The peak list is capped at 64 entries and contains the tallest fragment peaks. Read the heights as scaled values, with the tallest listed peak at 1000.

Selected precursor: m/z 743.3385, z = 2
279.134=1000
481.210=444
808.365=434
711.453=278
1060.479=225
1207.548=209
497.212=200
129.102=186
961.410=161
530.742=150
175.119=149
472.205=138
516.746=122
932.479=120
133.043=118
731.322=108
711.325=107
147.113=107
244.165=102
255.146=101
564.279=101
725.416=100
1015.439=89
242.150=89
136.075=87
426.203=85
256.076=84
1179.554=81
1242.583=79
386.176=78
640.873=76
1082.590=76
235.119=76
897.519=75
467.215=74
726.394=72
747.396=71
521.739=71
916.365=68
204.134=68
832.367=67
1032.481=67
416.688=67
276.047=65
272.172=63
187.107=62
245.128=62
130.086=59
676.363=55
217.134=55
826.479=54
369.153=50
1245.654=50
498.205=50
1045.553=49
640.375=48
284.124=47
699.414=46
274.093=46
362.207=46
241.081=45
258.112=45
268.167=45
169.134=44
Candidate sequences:
1) SGSHQPHTEVFPY | 90%
Mods: none | Elemental formula: C67H92N18O21 | Calculated monoisotopic mass: 1484.6684 Da | Precursor error: -4.0 ppm | Explained intensity: 48% | Backbone bonds with an ion: 7 of 12 | Protein: Protein kinase C-binding protein NELL2 (NELL2, A0A6J2D7Q8) | Taxon: Zalophus californianus | Observed mass: 1484.662 Da
Fragment ions:
ion	m/z
y2	279.13
y3	426.20
b4	369.15
b5	497.21
b7	731.32
b8	832.37
b8++	416.69
b9	961.41
b9++	481.21
b10	1060.48
b10++	530.74
b11	1207.55
b9-H2O++	472.21
b10-H2O++	521.74
a10	1032.48
a11	1179.55
int(FP-CO)	217.13
int(PH)	235.12
int(FP)	245.13
int(PHTEV)	564.28
imm Y	136.08

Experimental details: The sample was sourced from Zalophus californianus. Proteomics of cerebrospinal fluid from stranded California sea lions to find candidate biomarkers of domoic acid toxicosis. Animals were grouped as acute toxicosis (n=8), chronic toxicosis (n=19) or no toxicosis (n=13), with 40 post-mortem CSF samples analysed label-free. Recorded for this sample: material: cerebrospinal fluid; setting: stranded animals in rehabilitation, collected post-mortem. Protein cleavage by trypsin. Acquisition instrument: Orbitrap Fusion Lumos.